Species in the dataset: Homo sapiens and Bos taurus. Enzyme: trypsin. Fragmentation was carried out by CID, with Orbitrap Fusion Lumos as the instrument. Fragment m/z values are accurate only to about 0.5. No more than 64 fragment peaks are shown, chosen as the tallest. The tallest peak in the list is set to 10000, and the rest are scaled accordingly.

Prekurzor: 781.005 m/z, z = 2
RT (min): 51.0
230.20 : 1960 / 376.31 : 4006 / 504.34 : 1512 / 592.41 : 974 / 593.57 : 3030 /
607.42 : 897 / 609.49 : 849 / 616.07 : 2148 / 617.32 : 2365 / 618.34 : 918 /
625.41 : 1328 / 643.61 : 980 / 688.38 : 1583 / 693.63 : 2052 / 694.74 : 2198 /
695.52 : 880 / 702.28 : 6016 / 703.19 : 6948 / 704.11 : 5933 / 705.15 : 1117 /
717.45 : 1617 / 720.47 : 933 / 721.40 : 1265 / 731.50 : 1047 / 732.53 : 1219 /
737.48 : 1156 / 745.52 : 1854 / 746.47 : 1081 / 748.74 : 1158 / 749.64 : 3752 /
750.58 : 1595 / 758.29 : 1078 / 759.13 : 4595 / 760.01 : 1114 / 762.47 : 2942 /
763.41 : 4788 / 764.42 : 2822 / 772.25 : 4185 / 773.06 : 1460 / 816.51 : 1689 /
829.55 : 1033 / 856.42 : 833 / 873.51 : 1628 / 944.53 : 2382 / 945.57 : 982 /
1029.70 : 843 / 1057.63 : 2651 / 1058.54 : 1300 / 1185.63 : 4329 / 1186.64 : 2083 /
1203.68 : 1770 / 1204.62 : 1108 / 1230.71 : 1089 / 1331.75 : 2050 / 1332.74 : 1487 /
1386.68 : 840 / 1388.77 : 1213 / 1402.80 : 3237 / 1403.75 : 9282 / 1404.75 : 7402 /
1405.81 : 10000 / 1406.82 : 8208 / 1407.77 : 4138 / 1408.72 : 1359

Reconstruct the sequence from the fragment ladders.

For precursor m/z 781.005 and charge 2+: neutral mass 1559.995 Da.

From the C-terminus, the y series, with water plus one proton (19.018) as its origin:
y1 376.31: +357.29 = K(+229.16)
y2 504.34: +128.03 = Q
y3 617.32: +112.98 = L/I
y4 745.52: +128.20 = Q
y5 873.51: +127.99 = Q
y6 1230.71: +357.20 = K(+229.16)
Delta mass, final y ion to intact peptide (MH+): 330.29 = T with the terminal +229.16

Beginning at a proton (1.007), read the b ions from the N-terminus:
b2 688.38: +687.37 = possibly K(+229.16) + T, after taking off the terminal +229.16 (order not shown)
b3 816.51: +128.13 = Q
b4 944.53: +128.02 = Q
b5 1057.63: +113.10 = L/I
b6 1185.63: +128.00 = Q
What remains between the final b ion and the whole peptide (MH+, less water)? 357.36 = K(+229.16)

It matches [TMT6plex]-TK[TMT6plex]QQLQK[TMT6plex], which is 1559.997 Da by calculation. The masses do not tell L from I, so that choice is not read from the ladders.

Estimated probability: 0.99
Peak identities: y1 376.31, y2 504.34, b6++ 593.57, y6++ 616.07, y3 617.32, y3 iso1 618.34, b2 688.38, y4 745.52, y4 iso1 746.47, precursor-H2O++ 772.25, b3 816.51, y5-NH3 856.42, y5 873.51, b4 944.53, b4 iso1 945.57, b5 1057.63, b5 iso1 1058.54, b6 1185.63, b6 iso1 1186.64, y6 1230.71